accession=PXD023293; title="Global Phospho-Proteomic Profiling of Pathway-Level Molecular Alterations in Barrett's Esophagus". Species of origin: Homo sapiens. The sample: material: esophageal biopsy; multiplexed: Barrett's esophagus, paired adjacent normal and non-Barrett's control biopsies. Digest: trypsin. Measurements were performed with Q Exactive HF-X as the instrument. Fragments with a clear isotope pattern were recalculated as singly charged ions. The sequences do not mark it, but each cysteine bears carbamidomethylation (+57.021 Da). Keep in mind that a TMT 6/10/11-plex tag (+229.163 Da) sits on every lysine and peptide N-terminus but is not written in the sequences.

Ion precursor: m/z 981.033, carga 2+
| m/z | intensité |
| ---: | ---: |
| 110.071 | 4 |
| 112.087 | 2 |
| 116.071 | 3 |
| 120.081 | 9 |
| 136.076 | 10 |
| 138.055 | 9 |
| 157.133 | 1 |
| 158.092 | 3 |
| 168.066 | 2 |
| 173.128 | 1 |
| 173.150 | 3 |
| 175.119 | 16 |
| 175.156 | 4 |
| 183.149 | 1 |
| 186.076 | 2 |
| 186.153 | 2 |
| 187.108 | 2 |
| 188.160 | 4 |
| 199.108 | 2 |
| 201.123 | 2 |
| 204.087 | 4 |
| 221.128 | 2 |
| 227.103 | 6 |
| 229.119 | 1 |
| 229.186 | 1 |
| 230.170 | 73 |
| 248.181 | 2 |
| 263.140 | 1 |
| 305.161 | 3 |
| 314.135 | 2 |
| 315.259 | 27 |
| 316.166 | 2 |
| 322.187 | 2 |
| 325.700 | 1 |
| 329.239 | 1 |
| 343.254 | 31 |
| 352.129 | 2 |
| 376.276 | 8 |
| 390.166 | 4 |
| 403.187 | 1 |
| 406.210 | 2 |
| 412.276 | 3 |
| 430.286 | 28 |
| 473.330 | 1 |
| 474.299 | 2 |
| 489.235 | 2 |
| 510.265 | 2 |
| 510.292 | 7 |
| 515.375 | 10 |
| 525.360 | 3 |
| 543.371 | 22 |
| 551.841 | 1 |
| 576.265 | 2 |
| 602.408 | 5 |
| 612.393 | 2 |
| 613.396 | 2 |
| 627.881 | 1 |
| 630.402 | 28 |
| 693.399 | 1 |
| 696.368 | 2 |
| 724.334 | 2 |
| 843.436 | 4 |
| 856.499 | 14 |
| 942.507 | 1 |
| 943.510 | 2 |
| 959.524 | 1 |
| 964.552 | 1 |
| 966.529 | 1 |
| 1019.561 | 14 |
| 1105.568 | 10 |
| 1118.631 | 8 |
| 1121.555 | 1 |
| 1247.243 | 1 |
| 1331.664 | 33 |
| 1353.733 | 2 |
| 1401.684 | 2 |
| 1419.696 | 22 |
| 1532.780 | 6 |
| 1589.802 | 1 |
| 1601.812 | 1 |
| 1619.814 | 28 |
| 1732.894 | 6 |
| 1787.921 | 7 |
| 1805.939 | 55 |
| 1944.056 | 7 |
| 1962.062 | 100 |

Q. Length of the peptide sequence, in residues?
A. 15 residues in total.

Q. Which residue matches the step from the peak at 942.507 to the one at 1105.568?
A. Delta = 163.061; match: tyrosine (Y) (residue mass 163.063).

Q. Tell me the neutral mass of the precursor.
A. Neutral mass = 2 × (m/z − 1.00728) = 1960.051 Da.

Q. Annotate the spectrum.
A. 112.087: imm(R-NH3) | 120.081: imm(F) | 136.076: imm(Y) | 158.092: y(1)-NH3 | 173.128: internal SL-CO | 175.119: y(1) | 187.108: internal SV | 199.108: internal PE-CO | 201.123: internal SL | 227.103: internal PE | 230.170: tag ion | 263.140: internal YV | 305.161: y(2)-NH3 | 314.135: internal SPE | 315.259: a(1) | 322.187: y(2) | 343.254: b(1) | 390.166: internal PEY | 406.210: y(3)-NH3 | 412.276: b(2)-H2O | 430.286: b(2) | 489.235: internal PEYV | 510.265: y(4) | 515.375: a(3) | 525.360: b(3)-H2O | 543.371: b(3) | 602.408: a(4) | 612.393: b(4)-H2O | 630.402: b(4) | 696.368: y(6) | 843.436: y(7) | 856.499: b(6) | 942.507: y(8) | 1019.561: b(7) | 1105.568: y(9) | 1118.631: b(8) | 1331.664: y(11)

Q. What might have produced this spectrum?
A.
1. ISLSPEYVFSVSTFR 0.99

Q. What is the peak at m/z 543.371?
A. The identity of the m/z 543.371 peak is b(3): the first 3 residues (ISL), charge 1+.